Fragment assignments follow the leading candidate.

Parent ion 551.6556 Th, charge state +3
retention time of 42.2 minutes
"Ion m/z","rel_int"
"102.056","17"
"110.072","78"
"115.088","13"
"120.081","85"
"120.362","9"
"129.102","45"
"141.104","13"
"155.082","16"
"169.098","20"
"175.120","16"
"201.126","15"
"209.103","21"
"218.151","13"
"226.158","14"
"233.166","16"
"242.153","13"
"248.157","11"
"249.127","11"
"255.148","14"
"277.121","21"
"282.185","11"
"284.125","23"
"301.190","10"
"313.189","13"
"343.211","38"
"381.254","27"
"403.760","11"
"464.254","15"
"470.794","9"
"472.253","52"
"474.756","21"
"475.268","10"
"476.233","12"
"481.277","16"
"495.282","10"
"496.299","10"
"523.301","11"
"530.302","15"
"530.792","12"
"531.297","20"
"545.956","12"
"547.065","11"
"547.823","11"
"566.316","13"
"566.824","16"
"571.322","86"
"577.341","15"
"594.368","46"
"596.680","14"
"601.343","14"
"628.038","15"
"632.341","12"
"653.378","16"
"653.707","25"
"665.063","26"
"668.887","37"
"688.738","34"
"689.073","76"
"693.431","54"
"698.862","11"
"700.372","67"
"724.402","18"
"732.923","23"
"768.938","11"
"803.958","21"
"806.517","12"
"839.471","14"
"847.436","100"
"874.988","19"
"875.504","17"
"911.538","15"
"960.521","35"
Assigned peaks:
175.120	y1 +R
343.211	y3 +AP
472.253	y4 +E
571.322	y5 +V
700.372	y6 +E
847.436	y7 +F
960.521	y8 +L
530.302	y9^2+ +V
242.153	b2 +QL
313.189	b3 +A
481.277	b5 +PA
594.368	b6 +I
693.431	b7 +V
806.517	b8 +L
255.148	y2-NH3
464.254	b5-NH3
577.341	b6-NH3
141.104	AP-CO internal
169.098	AP internal
249.127	FE-CO internal
277.121	FE internal
282.185	LAP internal
381.254	PAIV internal
102.056	Imm-E
120.081	Imm-F
Proposed sequence: QLAPAIVLFEVEAPR [99%]
Calculated monoisotopic mass: 1651.9297 Da | From protein: Cytochrome-c3 hydrogenase, gamma subunit (DEACI_2508, A0A8S0WPS0) | Organism: Acididesulfobacillus acetoxydans | Neutral mass: 1651.945 Da

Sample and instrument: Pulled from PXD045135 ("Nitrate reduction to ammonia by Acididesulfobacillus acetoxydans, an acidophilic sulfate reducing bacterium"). Species of origin: Acididesulfobacillus acetoxydans. The sample: strain: DSM 29876; material: cells; medium: anoxic basal medium with glycerol and yeast extract; time: mid-exponential phase; treatment: sulfate as electron acceptor (20 mM sulfate). Enzyme used for proteolysis: trypsin. Fragment spectra were generated by HCD and measured on Orbitrap Exploris 480.